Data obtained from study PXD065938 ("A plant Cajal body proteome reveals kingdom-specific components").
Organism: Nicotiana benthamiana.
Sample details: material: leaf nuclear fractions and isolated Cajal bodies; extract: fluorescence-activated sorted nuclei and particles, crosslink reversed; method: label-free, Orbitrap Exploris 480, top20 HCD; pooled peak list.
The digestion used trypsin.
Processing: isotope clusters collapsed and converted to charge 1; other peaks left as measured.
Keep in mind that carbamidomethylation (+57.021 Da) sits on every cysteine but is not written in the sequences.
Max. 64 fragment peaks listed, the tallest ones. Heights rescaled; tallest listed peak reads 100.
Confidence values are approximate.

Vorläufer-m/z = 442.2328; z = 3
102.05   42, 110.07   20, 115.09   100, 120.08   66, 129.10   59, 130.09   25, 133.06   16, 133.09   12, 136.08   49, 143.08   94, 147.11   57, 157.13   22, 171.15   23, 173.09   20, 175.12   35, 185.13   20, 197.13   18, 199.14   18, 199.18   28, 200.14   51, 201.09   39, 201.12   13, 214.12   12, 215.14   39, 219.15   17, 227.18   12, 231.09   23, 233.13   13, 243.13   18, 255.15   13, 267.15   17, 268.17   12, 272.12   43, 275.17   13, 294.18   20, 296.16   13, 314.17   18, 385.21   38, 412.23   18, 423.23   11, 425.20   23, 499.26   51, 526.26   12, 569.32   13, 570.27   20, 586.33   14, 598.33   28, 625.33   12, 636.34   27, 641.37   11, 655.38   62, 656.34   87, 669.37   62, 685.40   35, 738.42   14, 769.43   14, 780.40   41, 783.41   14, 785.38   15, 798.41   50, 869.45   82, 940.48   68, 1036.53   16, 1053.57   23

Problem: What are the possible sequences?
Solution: AAELAAEAVSHAGK - near certain, 99%

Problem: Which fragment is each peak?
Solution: imm(E) (102.05); imm(H) (110.07); a2 (115.09); y1-H2O (129.10); y1-NH3 (130.09); b2 (143.08); y1 (147.11); int LA-CO (157.13); int AE-CO (173.09); int LA (185.13); int AE (201.09); int EL-CO (215.14); int EL (243.13); b3 (272.12); y3 (275.17); int AEL-H2O (296.16); int AEL (314.17); y4 (412.23); y5 (499.26); y6 (598.33); y7 (669.37); y8-H2O (780.40); y8 (798.41); y9 (869.45); y10 (940.48); y11 (1053.57)